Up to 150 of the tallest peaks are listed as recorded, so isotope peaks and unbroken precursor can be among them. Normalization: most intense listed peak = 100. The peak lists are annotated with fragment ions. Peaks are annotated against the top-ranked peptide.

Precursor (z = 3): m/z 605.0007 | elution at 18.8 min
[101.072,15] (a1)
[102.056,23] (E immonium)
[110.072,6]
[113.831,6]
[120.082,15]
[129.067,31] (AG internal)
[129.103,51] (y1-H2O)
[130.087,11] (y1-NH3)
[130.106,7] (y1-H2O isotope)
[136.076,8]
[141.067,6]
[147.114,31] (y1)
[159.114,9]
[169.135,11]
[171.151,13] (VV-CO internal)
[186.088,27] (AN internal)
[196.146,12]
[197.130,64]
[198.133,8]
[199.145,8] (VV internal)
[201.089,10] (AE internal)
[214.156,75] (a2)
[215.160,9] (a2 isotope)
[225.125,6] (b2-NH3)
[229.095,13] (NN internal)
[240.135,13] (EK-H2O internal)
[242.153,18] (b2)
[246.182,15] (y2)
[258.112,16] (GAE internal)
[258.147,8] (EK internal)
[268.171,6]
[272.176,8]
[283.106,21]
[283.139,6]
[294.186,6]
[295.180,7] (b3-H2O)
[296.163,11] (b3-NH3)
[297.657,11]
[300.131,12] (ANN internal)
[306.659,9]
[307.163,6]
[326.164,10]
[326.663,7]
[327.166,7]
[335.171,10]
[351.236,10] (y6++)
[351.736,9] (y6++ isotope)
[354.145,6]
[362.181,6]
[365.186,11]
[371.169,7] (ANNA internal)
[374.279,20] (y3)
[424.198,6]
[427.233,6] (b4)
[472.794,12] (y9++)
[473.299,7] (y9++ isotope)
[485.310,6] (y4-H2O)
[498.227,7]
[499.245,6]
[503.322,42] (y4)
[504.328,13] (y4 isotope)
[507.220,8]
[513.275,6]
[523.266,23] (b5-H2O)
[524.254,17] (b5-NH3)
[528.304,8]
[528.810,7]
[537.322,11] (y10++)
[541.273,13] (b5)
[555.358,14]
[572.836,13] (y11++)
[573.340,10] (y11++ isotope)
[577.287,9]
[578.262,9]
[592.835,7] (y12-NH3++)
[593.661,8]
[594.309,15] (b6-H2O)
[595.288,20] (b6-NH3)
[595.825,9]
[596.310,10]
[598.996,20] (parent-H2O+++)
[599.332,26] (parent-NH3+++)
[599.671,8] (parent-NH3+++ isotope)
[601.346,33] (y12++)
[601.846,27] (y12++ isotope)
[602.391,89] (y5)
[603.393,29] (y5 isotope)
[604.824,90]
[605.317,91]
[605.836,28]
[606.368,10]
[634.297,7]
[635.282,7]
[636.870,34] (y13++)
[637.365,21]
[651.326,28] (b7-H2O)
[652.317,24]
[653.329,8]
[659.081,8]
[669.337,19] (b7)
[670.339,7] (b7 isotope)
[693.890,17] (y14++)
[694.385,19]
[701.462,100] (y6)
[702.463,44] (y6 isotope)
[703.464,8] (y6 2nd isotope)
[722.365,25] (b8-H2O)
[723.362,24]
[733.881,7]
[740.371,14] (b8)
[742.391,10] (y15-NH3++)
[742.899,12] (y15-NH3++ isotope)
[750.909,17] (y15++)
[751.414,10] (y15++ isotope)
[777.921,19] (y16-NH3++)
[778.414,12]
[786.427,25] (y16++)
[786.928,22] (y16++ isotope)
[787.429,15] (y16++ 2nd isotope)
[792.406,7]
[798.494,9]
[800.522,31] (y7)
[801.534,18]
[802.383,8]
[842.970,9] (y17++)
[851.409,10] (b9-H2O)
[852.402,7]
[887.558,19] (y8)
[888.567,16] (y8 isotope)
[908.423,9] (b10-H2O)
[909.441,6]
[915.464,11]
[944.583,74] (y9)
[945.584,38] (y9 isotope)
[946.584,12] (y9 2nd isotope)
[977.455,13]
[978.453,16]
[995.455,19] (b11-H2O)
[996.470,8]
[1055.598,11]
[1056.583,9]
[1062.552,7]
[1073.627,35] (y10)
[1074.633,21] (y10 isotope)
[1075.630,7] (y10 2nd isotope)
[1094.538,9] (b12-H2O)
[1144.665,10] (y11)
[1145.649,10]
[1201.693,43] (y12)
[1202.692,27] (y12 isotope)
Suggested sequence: QIANNAGAEGSVVVEKVK (0.99)
Error: +3.4 ppm
Bonds covered: 17 of 17
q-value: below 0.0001
Neutral mass: 1811.980 Da
Residues whose order the peaks leave open: none

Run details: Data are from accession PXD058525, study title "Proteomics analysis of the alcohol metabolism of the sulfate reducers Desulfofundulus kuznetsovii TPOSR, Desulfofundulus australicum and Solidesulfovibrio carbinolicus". Sample conditions: material: cells; genotype: wild type; treatment: electron donor: methanol; dose: 20 mM; medium: sulfate basal medium with cobalt and vitamin B12; time: mid-exponential phase. Cleavage enzyme: trypsin. Instrument = Orbitrap Exploris 480; fragmentation = HCD.